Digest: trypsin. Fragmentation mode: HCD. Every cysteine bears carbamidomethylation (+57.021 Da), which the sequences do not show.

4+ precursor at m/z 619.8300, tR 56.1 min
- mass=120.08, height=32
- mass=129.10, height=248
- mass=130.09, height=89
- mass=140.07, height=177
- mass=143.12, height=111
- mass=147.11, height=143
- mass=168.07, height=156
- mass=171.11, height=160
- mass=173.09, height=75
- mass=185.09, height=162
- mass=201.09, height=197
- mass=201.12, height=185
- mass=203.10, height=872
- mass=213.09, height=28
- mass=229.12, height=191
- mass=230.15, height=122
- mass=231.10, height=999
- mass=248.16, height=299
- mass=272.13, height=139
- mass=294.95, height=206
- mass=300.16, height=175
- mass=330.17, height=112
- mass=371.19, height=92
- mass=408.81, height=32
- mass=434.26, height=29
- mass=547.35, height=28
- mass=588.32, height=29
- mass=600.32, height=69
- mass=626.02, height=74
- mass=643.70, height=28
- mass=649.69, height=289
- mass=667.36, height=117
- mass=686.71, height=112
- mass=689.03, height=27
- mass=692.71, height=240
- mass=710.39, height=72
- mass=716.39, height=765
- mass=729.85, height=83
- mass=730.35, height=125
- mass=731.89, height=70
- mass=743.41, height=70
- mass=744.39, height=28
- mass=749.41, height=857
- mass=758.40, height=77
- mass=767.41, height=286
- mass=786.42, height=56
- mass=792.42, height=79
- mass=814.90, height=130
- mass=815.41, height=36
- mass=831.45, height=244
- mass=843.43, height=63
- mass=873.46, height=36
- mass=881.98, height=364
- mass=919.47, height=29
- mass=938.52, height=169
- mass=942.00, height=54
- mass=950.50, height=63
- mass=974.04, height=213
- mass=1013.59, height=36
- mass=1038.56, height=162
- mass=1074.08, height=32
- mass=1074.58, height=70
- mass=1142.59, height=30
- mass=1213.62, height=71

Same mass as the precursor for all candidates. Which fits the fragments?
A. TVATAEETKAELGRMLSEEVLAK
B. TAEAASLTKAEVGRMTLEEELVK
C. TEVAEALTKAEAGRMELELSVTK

The answer is C.

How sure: 0.90
Labelled peaks: {"b2": 231.10, "a2": 203.10, "y21^3": 749.41, "y20^3": 716.39, "y16^2": 881.98, "y2": 248.16, "y18^3": 649.69, "y14^2": 767.41, "y1-H2O": 129.10, "y15^2": 831.45, "y19^3": 692.71, "y18^2": 974.04, "AE internal": 201.09, "EV internal": 229.12, "LS internal": 201.12, "EVA internal": 300.16, "y17^2": 938.52, "y19^2": 1038.56, "VA internal": 171.11, "y1": 147.11, "AEA internal": 272.13, "y2-H2O": 230.15, "y12^2": 667.36, "b3": 330.17, "VA-CO internal": 143.12, "VAEA internal": 371.19, "y1-NH3": 130.09, "y22^3": 792.42, "y14-H2O^2": 758.40, "AE-CO internal": 173.09, "y17^3": 626.02, "y20^2 13C": 1074.58, "y13^2": 731.89, "b8": 815.41, "y16-NH3^2": 873.46, "y20^2": 1074.08, "y16^3": 588.32, "y4": 434.26, "y5": 547.35, "b2-H2O": 213.09}